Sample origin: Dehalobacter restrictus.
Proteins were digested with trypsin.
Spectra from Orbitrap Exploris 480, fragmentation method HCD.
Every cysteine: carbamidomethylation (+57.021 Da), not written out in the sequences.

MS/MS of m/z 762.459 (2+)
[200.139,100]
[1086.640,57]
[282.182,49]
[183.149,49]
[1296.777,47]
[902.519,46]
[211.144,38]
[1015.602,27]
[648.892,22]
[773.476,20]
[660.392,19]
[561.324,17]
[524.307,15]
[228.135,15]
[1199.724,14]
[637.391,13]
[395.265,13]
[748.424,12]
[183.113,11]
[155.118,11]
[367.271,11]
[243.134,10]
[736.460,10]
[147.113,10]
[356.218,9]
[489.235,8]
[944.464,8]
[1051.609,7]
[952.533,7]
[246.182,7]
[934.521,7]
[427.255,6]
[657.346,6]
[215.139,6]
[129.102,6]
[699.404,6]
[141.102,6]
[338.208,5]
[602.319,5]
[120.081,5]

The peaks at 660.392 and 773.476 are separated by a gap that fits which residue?
With a residue mass of 113.084, leucine or isoleucine (L/I) matches the gap of 113.084.

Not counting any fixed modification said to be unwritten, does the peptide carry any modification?
The answer is no.

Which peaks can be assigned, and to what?
y1	147.113
y2	246.182
y5	561.324
y6	660.392
y7	773.476
y8	902.519
y9	1015.602
y10	1086.640
y11	1199.724
y12	1296.777
y12++	648.892
b2	228.135
y1-H2O	129.102
a2	200.139
int. IP-CO	183.149
int. IP	211.144
int. IE-CO	215.139
int. IE	243.134
int. PLA	282.182
int. IEI-H2O	338.208
int. IEI	356.218
int. IPLA	395.265
int. LAIE	427.255
int. PLAIE	524.307
int. PLAIEI	637.391

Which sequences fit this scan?
NIPLAIEIVSEVVK
Estimated confidence: very high

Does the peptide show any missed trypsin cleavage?
The peptide contains none.

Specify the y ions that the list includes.
y1, y2, y5, y6, y7, y8, y9, y10, y11 and y12.